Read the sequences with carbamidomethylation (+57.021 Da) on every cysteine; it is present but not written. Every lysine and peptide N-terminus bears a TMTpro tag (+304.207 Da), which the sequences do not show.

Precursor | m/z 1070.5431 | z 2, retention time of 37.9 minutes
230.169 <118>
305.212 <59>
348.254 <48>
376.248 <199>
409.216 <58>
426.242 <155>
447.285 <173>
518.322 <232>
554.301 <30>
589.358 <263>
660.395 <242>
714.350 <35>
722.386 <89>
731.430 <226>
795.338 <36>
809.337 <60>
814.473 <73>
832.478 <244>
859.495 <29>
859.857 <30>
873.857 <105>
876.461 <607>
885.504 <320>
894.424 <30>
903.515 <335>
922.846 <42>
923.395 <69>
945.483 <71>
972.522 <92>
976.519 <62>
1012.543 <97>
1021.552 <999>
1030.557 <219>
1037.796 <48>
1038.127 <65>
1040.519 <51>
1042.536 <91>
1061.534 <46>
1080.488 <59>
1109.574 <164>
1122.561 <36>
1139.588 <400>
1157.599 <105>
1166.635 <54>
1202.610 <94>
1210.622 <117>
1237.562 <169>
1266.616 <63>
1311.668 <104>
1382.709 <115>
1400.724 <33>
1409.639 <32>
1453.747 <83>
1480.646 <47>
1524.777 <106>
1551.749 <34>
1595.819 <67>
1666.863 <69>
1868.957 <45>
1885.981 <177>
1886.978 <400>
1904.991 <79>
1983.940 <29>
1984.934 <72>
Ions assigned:
m/z 426.24: y4+
m/z 554.30: y5+
m/z 722.39: y7+
m/z 876.46: y9+
m/z 1237.56: y12+
m/z 1409.64: y14+
m/z 376.25: b1+
m/z 447.29: b2+
m/z 518.32: b3+
m/z 589.36: b4+
m/z 660.40: b5+
m/z 731.43: b6+
m/z 832.48: b7+
m/z 903.52: b8+
m/z 409.22: y4-NH3+
m/z 945.48: y10-H3PO4+
m/z 1042.54: y11-H3PO4+
m/z 1139.59: y12-H3PO4+
m/z 1210.62: y13-H3PO4+
m/z 1311.67: y14-H3PO4+
m/z 1382.71: y15-H3PO4+
m/z 1453.75: y16-H3PO4+
m/z 1524.78: y17-H3PO4+
m/z 1595.82: y18-H3PO4+
m/z 1666.86: y19-H3PO4+
m/z 814.47: b7-H2O+
m/z 885.50: b8-H2O+
m/z 1166.64: b11-H3PO4+
m/z 348.25: a1+
m/z 1021.55: precursor-H3PO4++
m/z 1061.53: precursor-H2O++
m/z 305.21: whole tag
Likeliest peptide: AAAAAATAPPS(ph)PGPAQPGPR - secure
Mods: phosphorylation on S11; Chemical formula: C84[13C]7H148N25[15N]2O30P; Calculated mass: 2139.0799 Da; Precursor error: -3.8 ppm; Backbone bonds with an ion: 12 of 19; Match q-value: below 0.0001; Stretches of unproven order: P9-S11, P12-G13, P14-A15, P17-R20

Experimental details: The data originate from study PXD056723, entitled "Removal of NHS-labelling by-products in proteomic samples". The study's record names Homo sapiens and Bos taurus. Sample details: strain: Expi293; material: cell line tryptic peptides; treatment: pooled quench conditions; extract: phosphopeptide enriched (Zr IMAC); pooled channels: Tris, hydroxylamine, methylamine quench. enzyme=trypsin. Instrument used: Orbitrap Ascend. Fragmentation used: HCD.